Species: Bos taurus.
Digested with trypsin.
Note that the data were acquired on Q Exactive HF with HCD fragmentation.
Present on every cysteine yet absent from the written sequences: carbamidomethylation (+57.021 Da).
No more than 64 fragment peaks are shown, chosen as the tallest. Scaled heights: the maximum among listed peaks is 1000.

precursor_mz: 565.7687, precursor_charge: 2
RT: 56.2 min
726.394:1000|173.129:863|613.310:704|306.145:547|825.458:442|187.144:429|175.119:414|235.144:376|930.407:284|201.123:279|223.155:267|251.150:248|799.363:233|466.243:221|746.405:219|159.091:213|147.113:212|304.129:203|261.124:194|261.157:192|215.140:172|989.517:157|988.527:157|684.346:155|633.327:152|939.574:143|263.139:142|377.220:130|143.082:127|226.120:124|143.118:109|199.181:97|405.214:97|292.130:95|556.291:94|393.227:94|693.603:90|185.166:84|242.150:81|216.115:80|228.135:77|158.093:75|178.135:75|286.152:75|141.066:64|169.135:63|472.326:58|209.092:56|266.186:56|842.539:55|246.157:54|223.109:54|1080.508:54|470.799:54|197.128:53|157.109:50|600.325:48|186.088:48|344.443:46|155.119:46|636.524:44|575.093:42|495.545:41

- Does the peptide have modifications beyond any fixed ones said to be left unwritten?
  No.

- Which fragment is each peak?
  * 175.119 = y1
* 246.157 = y2
* 393.227 = y3
* 556.291 = y4
* 684.346 = y5
* 799.363 = y6
* 930.407 = y7
* 201.123 = b2
* 157.109 = y1-H2O
* 158.093 = y1-NH3
* 173.129 = a2

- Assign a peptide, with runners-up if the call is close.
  {"SLMDQYFAR": "almost certain"}
Further peaks fit a co-eluting peptide: AAYVLFYQR (2+), giving b2 143.082, b3 306.145, b4 405.214, y3 466.243, y4 613.310, y5 726.394, y6 825.458, y7 988.527